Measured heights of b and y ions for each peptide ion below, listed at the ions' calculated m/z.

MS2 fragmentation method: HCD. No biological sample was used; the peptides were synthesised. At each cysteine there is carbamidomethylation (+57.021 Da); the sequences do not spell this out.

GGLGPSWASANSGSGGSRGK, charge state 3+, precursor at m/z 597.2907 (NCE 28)
- 228.134=120 = b3
- 281.159=30 = y6++
- 285.156=180 = b4
- 324.675=20 = y7++
- 353.186=40 = y8++
- 396.702=60 = y9++
- 453.723=40 = y10++
- 469.241=30 = b6
- 489.242=40 = y11++
- 504.289=30 = y5
- 532.758=180 = y12++
- 561.310=90 = y6
- 568.276=370 = y13++
- 648.342=70 = y7
- 655.320=20 = b7
- 661.316=280 = y14++
- 704.832=260 = y15++
- 753.358=999 = y16++
- 781.869=979 = y17++
- 792.396=80 = y9
- 838.411=30 = y18++
- 906.439=50 = y10
- 977.476=40 = y11
- 1064.508=70 = y12
- 1135.545=40 = y13

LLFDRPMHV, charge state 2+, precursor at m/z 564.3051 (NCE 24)
- 118.086=40 = y1
- 227.175=340 = b2
- 255.145=180 = y2
- 320.173=20 = y5++
- 374.244=30 = b3
- 451.221=300 = y7++
- 483.238=60 = y4
- 489.271=80 = b4
- 505.766=839 = b8++
- 507.763=320 = y8++
- 639.340=170 = y5
- 645.372=90 = b5
- 754.366=170 = y6
- 873.465=340 = b7
- 901.435=999 = y7
- 1010.524=40 = b8
- 1014.519=100 = y8

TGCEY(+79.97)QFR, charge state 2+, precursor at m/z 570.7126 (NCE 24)
- 159.076=70 = b2
- 175.119=80 = y1
- 319.107=110 = b3
- 322.187=80 = y2
- 448.150=50 = b4
- 450.246=80 = y3
- 491.678=999 = y6++
- 520.189=310 = y7++
- 691.179=20 = b5
- 693.276=270 = y4
- 819.238=20 = b6
- 822.318=330 = y5
- 966.306=20 = b7
- 982.349=100 = y6
- 1039.370=60 = y7

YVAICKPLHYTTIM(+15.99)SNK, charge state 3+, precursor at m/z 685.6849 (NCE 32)
- 147.113=312 = y1
- 261.156=125 = y2
- 263.139=999 = b2
- 334.176=624 = b3
- 348.188=250 = y3
- 495.223=187 = y4
- 555.766=125 = y9++
- 608.307=125 = y5
- 660.834=250 = y11++
- 709.355=250 = y6
- 724.882=125 = y12++
- 804.897=437 = y13++
- 810.403=312 = y7
- 861.439=562 = y14++
- 896.958=874 = y15++
- 897.950=312 = b15++
- 946.492=187 = y16++
- 973.466=312 = y8
- 1110.525=125 = y9
- 1223.609=62 = y10
- 1320.662=312 = y11

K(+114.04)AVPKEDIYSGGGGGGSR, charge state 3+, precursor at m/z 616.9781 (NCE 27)
- 245.622=10 = y6++
- 274.133=20 = y7++
- 302.644=30 = y8++
- 314.182=110 = b2
- 319.172=10 = y3
- 346.160=110 = y9++
- 376.194=40 = y4
- 384.224=20 = b6++
- 413.251=519 = b3
- 427.691=90 = y10++
- 433.215=90 = y5
- 441.738=160 = b7++
- 490.237=170 = y6
- 498.280=150 = b8++
- 510.303=20 = b4
- 547.258=300 = y7
- 579.811=170 = b9++
- 604.280=729 = y8
- 623.327=130 = b10++
- 638.398=10 = b5
- 651.838=40 = b11++
- 670.315=30 = y14++
- 680.349=30 = b12++
- 691.312=999 = y9
- 708.859=20 = b13++
- 718.842=410 = y15++
- 767.441=20 = b6
- 768.376=180 = y16++
- 803.895=40 = y17++
- 854.375=380 = y10
- 882.468=90 = b7
- 995.552=220 = b8
- 1082.486=20 = y12
- 1158.615=80 = b9
- 1211.529=20 = y13
- 1245.647=10 = b10

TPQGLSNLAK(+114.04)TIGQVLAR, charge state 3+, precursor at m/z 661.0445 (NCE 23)
- 175.119=60 = y1
- 199.108=60 = b2
- 246.156=100 = y2
- 359.240=80 = y3
- 384.188=30 = b4
- 429.264=30 = y8++
- 458.309=70 = y4
- 497.272=100 = b5
- 550.333=210 = y9++
- 562.807=160 = b10++
- 584.304=40 = b6
- 585.851=70 = y10++
- 586.367=180 = y5
- 613.330=210 = b11++
- 643.389=999 = y6
- 669.872=320 = b12++
- 742.931=120 = y13++
- 756.473=300 = y7
- 762.412=60 = b14++
- 799.473=50 = y14++
- 811.431=140 = b8
- 811.947=70 = b15++
- 827.984=180 = y15++
- 857.520=370 = y8
- 868.489=100 = b16++
- 882.468=230 = b9
- 892.013=100 = y16++

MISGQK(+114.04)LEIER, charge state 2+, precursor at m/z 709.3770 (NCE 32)
- 175.119=180 = y1
- 245.132=170 = b2
- 304.162=100 = y2
- 332.164=60 = b3
- 417.246=150 = y3
- 451.259=50 = y6++
- 543.799=40 = y8++
- 546.288=200 = y4
- 587.315=160 = y9++
- 659.372=370 = y5
- 759.382=40 = b6
- 901.510=320 = y6
- 1029.569=80 = y7
- 1086.590=280 = y8
- 1173.622=999 = y9

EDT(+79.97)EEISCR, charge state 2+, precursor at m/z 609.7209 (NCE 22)
- 175.119=40 = y1
- 245.077=50 = b2
- 335.150=140 = y2
- 422.182=999 = y3
- 426.091=50 = b3
- 535.266=609 = y4
- 555.133=60 = b4
- 664.308=400 = y5
- 684.176=70 = b5
- 793.351=100 = y6
- 797.260=40 = b6
- 974.365=40 = y7